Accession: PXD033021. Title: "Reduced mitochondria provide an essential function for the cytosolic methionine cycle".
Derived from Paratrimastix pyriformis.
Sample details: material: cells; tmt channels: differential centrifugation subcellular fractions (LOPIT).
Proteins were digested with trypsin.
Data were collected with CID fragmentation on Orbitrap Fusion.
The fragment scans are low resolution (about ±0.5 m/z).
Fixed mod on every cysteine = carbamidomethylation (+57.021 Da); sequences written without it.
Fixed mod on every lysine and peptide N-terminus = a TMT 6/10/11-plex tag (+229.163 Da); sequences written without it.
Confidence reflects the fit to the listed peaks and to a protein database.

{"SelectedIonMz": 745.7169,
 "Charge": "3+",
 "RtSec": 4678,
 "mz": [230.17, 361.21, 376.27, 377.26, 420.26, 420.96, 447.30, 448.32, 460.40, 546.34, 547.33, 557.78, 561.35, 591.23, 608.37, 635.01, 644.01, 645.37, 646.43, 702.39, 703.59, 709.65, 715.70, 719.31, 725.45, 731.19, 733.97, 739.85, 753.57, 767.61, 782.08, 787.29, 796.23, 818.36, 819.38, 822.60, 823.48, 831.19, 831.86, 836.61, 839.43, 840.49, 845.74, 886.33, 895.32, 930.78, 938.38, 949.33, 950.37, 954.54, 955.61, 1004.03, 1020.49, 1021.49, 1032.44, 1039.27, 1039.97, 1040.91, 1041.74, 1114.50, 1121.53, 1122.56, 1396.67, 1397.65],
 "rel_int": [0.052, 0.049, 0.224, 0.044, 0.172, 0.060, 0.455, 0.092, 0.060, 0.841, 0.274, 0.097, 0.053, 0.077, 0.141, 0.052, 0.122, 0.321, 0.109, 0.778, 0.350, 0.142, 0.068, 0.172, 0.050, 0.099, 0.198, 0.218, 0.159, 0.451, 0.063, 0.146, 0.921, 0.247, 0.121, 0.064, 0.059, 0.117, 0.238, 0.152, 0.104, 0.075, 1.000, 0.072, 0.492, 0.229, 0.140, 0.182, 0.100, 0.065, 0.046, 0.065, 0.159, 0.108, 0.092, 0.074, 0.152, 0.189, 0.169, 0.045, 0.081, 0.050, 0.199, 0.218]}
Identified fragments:
- b13^2, 845.74
- b12^2, 796.23
- y3, 546.34
- y5, 702.39
- b14^2, 895.32
- y2, 447.30
- b11^2, 767.61
- y5 iso1, 703.59
- y4, 645.37
- y3 iso1, 547.33
- b5, 818.36
- b15^2, 930.78
- y1, 376.27
- parent-H2O^3, 739.85
- b10 iso1, 1397.65
- b10, 1396.67
- b6, 949.33
- b4, 719.31
- y6^2, 420.26
- b7, 1020.49
- b12-NH3^2 or b12-H2O^2, 787.29
- y11^2, 709.65
- y9^2, 608.37
- y15^2, 938.38
- y10^2, 644.01
- b5 iso1, 819.38
- y4 iso1, 646.43
- b7 iso1, 1021.49
- y6, 839.43
- b6 iso1, 950.37
- y8^2, 557.78
- y2 iso1, 448.32
- b8, 1121.53
- b3, 591.23
- y7, 954.54
- b8^2, 561.35
- y10-H2O^2, 635.01
- b8 iso1, 1122.56
- b1, 361.21
- y7 iso1, 955.61
- y8, 1114.50
- y1 iso1, 377.26
Interpretation: MTEQVMATCDHGVVAK
Est. probability: 0.99
Modifications: only the fixed ones; Precursor mass error: +1.1 ppm; Cleavages seen: 14 of 15; Protein: Centromere/microtubule-binding protein cbf5 (PAPYR_3224, A0ABQ8UN45); Protein positions: 328-343; Precursor neutral mass: 2234.129 Da; Order taken from the database: T2-E3